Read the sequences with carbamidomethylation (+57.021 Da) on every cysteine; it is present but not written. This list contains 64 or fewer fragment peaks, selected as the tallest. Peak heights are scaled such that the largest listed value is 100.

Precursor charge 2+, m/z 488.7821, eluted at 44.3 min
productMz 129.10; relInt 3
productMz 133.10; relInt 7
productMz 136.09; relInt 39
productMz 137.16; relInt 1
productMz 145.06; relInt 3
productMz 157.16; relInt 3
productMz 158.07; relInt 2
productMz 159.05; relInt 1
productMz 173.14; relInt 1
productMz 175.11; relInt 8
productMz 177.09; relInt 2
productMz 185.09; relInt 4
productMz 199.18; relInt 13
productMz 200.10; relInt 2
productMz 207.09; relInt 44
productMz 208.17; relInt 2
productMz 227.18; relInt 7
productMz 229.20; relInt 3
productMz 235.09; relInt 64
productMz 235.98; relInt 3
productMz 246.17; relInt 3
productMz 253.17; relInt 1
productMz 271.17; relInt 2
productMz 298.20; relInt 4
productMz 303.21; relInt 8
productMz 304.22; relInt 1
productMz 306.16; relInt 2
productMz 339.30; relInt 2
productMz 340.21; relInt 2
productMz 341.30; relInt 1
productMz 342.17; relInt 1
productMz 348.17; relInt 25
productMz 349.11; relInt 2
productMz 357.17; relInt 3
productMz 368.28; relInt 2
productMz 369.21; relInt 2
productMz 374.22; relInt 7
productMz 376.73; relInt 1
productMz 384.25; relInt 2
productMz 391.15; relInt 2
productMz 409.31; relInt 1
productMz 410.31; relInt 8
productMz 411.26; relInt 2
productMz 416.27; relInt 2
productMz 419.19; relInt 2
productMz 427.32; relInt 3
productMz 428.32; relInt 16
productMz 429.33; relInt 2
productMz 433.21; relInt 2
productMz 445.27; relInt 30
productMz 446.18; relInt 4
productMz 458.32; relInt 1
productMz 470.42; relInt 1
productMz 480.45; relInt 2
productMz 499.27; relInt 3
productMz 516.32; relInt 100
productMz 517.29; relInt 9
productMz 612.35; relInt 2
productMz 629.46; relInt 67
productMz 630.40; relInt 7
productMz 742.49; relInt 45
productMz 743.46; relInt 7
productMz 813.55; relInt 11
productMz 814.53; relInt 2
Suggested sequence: YALLAAQAR
Estimated confidence: 0.99
PTMs: none
Molecular formula: C44H73N13O12
Mass error: -0.5 ppm
Matched intensity: 75%
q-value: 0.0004
Source protein: tRNA(Ile)-lysidine synthase (tilS, A0ABU5LUE6)
Order not shown by the fragments: none
Matched peaks:
mz,ion
516.32,y5
629.46,y6
235.09,b2
742.49,y7
207.09,a2
445.27,y4
348.17,b3
428.32,y4-NH3
813.55,y8
517.29,y5 isotope
175.11,y1
630.40,y6 isotope
743.46,y7 isotope
374.22,y3
446.18,y4 isotope
246.17,y2
157.16,y1-H2O
229.20,y2-NH3
357.17,y3-NH3
499.27,y5-NH3
429.33,y4-NH3 isotope
612.35,y6-NH3
814.53,y8 isotope

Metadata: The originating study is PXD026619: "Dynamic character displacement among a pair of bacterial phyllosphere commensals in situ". The study's record names Rhizobium sp. Leaf68 and Sphingomonas sp. Leaf257. Protease for the digest: trypsin. Instrument: Orbitrap Fusion; fragmentation: HCD. Fragments were measured at unit resolution, so match them within 0.5 m/z.